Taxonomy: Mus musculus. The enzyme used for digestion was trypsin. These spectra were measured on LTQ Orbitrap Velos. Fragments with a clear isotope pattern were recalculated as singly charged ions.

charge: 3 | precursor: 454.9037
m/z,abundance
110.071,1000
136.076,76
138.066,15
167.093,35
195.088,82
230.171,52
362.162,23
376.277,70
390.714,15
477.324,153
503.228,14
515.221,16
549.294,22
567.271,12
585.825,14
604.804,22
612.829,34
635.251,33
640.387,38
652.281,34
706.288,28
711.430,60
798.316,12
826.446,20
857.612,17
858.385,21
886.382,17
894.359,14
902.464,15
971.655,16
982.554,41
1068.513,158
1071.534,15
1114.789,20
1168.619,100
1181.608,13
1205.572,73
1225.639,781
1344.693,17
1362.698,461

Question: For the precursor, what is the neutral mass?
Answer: Mass (neutral) 1361.689 Da, computed as (m/z − 1.00728) × 3.

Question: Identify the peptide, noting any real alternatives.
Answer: HGADRDAYTK(tmt)
Probability: 0.99

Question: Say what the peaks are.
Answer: 110.071: imm H, 1225.639: y9, 1362.698: p, 477.324: y2, 1168.619: y8, 195.088: b2, 136.076: imm Y, 376.277: y1, 711.430: y4, 230.171: whole tag, 982.554: y6, 640.387: y3, 167.093: a2, 652.281: b6, 635.251: b6-17, 706.288: b7-17, 362.162: b7^2+, 604.804: y9-17^2+, 549.294: y7^2+, 858.385: a8, 826.446: y5, 886.382: b8

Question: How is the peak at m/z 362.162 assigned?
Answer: Ion b7^2+ is the peak at m/z 362.162: the first 7 residues (HGADRDA), charge 2+.

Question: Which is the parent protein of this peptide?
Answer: Ankyrin-2 (Ank2, Q8C8R3), residues 717 to 726.